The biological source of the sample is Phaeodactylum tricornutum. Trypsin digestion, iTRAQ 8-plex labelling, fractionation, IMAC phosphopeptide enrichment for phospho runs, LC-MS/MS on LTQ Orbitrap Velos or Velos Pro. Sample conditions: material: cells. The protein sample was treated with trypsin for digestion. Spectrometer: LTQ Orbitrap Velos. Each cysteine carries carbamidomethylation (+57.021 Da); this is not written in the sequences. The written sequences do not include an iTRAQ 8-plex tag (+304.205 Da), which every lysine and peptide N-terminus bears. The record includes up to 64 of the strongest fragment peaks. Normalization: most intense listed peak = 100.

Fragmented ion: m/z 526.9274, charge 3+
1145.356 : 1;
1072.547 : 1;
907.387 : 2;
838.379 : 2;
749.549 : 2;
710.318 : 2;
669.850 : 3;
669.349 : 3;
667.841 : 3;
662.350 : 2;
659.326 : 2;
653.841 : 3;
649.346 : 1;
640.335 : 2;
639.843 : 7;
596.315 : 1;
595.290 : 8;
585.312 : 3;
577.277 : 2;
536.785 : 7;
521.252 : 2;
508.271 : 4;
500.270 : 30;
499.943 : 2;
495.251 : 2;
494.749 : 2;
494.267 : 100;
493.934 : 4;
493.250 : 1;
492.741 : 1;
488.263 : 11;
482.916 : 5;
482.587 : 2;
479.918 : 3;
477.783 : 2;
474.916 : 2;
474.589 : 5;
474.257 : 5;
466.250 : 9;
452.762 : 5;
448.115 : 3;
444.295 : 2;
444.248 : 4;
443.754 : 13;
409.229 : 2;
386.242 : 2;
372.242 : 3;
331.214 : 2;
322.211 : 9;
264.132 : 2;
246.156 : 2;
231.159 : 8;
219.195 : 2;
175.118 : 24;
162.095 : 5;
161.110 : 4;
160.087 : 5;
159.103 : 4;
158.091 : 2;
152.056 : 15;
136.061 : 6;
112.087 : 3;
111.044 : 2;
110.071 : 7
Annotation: 110.071 [H immonium], 112.087 [R-NH3 immonium], 158.091 [y1-NH3], 175.118 [y1], 231.159 [b1 2+], 322.211 [b3-H3PO4 2+], 386.242 [b4-H3PO4 2+], 409.229 [y3], 443.754 [b5-H3PO4 2+], 466.250 [y4], 492.741 [b5 2+], 494.267 [precursor-H3PO4 3+], 508.271 [b6-H3PO4 2+], 521.252 [precursor-NH3 3+], 536.785 [b7-H3PO4 2+], 577.277 [y5-H2O], 585.312 [b8-H3PO4 2+], 595.290 [y5], 653.841 [b9-H3PO4 2+], 710.318 [y6], 838.379 [y7]
Proposed peptide: RLS(ph)QDEGPHR (almost certain)
Mods: phosphorylation on S3; Monoisotopic mass: 1577.7618 Da; Mass error: -0.9 ppm; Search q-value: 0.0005; From protein: Uncharacterized protein (PTTT1_LOCUS18687, A0A8J9T1Q0); Position in protein: 138-147; Observed mass: 1577.760 Da; Order not shown by the fragments: L2-S3, P8-H9